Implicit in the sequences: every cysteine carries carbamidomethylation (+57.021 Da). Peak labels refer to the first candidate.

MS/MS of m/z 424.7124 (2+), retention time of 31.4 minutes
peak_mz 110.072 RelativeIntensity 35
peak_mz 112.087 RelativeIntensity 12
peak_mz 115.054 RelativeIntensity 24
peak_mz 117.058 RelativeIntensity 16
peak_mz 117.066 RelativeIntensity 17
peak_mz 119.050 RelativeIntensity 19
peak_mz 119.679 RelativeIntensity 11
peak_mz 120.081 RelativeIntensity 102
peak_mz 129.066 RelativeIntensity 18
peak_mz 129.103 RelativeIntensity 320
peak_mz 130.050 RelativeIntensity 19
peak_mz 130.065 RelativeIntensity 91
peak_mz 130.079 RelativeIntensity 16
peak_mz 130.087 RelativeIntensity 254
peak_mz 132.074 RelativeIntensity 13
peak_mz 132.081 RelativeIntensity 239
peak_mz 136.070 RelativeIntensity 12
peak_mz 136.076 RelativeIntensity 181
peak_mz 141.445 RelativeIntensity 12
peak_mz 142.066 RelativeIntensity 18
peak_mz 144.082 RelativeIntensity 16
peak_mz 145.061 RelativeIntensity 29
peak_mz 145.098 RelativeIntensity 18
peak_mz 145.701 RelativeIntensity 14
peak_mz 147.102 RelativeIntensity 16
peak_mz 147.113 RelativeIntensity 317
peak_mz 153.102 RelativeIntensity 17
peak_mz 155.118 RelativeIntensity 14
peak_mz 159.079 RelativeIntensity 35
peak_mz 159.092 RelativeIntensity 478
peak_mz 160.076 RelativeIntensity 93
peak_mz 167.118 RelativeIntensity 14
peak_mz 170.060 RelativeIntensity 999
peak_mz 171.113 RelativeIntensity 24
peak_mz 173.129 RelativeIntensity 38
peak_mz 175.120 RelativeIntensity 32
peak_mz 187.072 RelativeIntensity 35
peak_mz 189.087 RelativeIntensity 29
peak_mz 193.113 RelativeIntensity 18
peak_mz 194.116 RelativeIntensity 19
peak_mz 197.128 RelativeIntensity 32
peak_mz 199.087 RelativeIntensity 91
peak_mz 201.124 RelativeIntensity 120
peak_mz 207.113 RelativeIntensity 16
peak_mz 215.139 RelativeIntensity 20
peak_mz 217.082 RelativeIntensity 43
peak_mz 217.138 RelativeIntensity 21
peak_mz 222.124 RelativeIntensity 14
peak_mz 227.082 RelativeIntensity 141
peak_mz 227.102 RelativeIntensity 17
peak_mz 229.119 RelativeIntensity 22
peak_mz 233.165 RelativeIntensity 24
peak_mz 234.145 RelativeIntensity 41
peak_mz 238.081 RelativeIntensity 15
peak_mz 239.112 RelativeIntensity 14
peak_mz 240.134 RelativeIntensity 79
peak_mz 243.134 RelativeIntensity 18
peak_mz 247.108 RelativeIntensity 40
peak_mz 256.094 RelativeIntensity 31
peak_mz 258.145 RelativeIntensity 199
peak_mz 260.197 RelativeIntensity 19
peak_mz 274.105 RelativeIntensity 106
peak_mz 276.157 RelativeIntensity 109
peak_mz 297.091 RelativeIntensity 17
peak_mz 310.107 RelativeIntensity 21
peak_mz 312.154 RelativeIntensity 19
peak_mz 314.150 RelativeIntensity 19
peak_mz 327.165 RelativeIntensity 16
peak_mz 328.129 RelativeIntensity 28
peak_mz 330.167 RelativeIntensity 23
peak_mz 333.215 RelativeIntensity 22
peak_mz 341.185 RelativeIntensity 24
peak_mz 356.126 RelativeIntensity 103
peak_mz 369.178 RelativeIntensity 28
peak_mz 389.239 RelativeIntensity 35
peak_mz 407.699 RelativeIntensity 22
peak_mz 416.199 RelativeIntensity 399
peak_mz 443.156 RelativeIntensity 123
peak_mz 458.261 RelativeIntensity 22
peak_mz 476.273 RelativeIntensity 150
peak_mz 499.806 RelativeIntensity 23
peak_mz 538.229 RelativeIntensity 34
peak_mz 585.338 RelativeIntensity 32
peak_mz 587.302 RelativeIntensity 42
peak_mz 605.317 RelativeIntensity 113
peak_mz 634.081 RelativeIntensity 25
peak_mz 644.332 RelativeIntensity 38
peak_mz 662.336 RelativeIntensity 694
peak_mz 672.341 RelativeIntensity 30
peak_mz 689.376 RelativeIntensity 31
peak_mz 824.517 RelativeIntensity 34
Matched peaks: y1-18 at 129.10, y1-17 at 130.09, y1 at 147.11, imm(W) at 159.09, SL-28 internal at 173.13, GE internal at 187.07, ES-28 internal at 189.09, SL internal at 201.12, LE-28 internal at 215.14, ES internal at 217.08, LE internal at 243.13, GES-18 internal at 256.09, y2-18 at 258.15, GES internal at 274.11, y2 at 276.16, ESL-18 internal at 312.15, ESL internal at 330.17, y3 at 389.24, p-17^2+ at 416.20, y4-18 at 458.26, y4 at 476.27, y5-18 at 587.30, y5 at 605.32, y6-18 at 644.33, y6 at 662.34
Possible sequences:
#1 WGESLEK: 0.99
Explained intensity: 52% | Measured neutral mass: 847.410 Da | Order taken from the database: none

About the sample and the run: Organism: Homo sapiens. Enzymatic digestion was performed using trypsin. Frag. method: HCD.